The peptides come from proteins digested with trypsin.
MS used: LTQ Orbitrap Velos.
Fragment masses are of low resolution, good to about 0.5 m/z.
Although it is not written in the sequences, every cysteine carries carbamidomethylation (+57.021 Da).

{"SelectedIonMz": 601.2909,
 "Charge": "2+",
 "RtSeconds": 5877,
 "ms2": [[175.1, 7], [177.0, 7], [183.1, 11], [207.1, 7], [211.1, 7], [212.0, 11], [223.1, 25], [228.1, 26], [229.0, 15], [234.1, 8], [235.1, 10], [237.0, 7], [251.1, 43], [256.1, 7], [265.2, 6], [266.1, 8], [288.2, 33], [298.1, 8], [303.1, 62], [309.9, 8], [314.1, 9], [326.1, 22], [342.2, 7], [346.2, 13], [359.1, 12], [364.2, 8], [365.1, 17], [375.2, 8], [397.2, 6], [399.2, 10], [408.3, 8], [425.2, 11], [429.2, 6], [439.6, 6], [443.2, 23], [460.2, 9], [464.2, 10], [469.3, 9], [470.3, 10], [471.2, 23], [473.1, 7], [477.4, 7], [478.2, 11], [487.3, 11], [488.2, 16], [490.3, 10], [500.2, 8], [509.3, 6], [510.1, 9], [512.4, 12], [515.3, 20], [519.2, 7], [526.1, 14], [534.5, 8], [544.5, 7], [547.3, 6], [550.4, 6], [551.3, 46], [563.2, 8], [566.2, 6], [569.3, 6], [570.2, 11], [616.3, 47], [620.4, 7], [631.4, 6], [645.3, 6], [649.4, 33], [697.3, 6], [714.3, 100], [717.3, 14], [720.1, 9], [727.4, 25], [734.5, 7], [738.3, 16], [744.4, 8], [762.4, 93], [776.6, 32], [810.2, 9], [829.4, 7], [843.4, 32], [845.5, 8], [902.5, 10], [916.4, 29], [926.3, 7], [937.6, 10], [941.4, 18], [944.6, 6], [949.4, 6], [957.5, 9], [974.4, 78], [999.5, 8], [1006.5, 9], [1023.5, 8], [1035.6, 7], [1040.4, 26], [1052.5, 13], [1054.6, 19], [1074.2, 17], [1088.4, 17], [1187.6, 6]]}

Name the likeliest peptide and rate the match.
LNMEYSVMSK
Confidence: confident

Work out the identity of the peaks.
211.1 [b2-NH3]; 228.1 [b2]; 234.1 [y2]; 342.2 [b3-NH3]; 359.1 [b3]; 365.1 [y3]; 460.2 [a4]; 464.2 [y4]; 471.2 [b4-NH3]; 488.2 [b4]; 551.3 [y5]; 697.3 [y6-NH3]; 714.3 [y6]; 738.3 [b6]; 843.4 [y7]; 974.4 [y8]; 1088.4 [y9]

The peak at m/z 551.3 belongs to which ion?
That peak, m/z 551.3, is y5: the last 5 residues (SVMSK), charge 1+.

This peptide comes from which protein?
glutamate--tRNA ligase (LDBPK_303290, E9BM72), residues 276 to 285 (other genes whose proteins hold it: 3).

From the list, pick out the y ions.
y2, y3, y4, y5, y6, y7, y8 and y9.